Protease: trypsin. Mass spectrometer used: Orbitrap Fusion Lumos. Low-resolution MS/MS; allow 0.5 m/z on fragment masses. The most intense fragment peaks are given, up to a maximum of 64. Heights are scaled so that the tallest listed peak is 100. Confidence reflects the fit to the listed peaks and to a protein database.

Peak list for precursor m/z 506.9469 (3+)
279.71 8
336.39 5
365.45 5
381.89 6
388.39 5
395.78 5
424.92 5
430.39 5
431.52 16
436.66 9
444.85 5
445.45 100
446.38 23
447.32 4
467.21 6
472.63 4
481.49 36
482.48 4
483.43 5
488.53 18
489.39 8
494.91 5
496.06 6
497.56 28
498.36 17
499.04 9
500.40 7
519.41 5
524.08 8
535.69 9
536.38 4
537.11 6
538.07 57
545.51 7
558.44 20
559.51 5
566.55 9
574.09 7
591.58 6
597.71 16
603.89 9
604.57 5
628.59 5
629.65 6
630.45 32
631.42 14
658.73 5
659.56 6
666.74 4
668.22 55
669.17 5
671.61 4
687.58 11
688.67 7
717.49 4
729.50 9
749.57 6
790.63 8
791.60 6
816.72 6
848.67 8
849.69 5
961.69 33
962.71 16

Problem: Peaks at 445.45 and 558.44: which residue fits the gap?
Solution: The step is 112.99; leucine or isoleucine (L/I) has residue mass 113.08 and matches it.

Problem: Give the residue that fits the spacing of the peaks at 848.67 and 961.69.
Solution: The gap equals 113.02 and corresponds to leucine or isoleucine (L/I), which has a residue mass of 113.08.

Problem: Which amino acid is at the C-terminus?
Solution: Arginine (R)

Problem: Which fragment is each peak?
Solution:
y3 +NVR	388.39
y4 +G	445.45
y5 +I	558.44
y6 +L	671.61
y6++	336.39
y10++	603.89
y11++ +Q	668.22
b7	848.67
b7++	424.92
b8 +L	961.69
b8++	481.49
b9++ +I	538.07
b10++ +G	566.55
y4 M+1	446.38
y5 M+1	559.51
b7 M+1	849.69
b8 M+1	962.71

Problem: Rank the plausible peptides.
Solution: ALQDKYELIGNVR
Probability: 0.99
Could also be: none in contention

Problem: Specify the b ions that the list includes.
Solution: b7, b8, b9 and b10.

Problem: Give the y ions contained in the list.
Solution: y3, y4, y5, y6, y10 and y11.

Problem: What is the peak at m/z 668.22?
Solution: Assignment for m/z 668.22: y11++, i.e. the last 11 residues (QDKYELIGNVR), charge 2+.

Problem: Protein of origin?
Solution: alanine--glyoxylate transaminase (SELMODRAFT_235068, D8STE5), residues 350 to 362 (shared; other genes: 1).